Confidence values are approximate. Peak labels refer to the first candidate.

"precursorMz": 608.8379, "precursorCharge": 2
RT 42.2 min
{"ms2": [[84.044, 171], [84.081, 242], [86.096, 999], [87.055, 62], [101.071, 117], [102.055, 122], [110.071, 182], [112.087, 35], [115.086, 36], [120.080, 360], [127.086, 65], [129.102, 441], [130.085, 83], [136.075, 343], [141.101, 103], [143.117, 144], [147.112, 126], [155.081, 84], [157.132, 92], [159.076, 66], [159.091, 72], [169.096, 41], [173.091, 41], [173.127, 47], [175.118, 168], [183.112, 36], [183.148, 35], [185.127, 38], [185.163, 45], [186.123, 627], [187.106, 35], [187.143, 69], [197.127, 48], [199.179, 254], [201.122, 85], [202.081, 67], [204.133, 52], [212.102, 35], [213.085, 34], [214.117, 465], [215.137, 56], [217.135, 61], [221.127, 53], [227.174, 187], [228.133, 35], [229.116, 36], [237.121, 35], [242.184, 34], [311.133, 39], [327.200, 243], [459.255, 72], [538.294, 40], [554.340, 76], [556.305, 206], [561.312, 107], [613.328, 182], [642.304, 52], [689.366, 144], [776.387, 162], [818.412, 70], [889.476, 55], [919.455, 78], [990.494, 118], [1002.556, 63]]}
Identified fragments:
175.118	y1
561.312	y5
689.366	y7
818.412	y8
919.455	y9
990.494	y10
227.174	b2
199.179	a2
84.044	E-H2O immonium
86.096	L/I immonium
102.055	E immonium
112.087	R-NH3 immonium
120.080	F immonium
Call: LLATEGAPFAAR (99%)
Modifications: none
Elemental formula: C55H89N15O16
Calculated monoisotopic mass: 1215.6612 Da
Precursor error: +0.1 ppm
Organism: Phaeodactylum tricornutum
Neutral mass: 1215.661 Da

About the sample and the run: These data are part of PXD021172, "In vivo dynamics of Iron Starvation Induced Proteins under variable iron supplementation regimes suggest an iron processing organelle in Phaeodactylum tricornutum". Material from Phaeodactylum tricornutum was analysed. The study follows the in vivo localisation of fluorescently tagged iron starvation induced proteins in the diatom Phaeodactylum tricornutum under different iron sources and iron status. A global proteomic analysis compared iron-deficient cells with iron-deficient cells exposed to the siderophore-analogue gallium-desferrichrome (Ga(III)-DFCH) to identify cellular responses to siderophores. Conditions of this sample: material: cells. Proteolysis was carried out with trypsin. Instrument = Q Exactive Plus.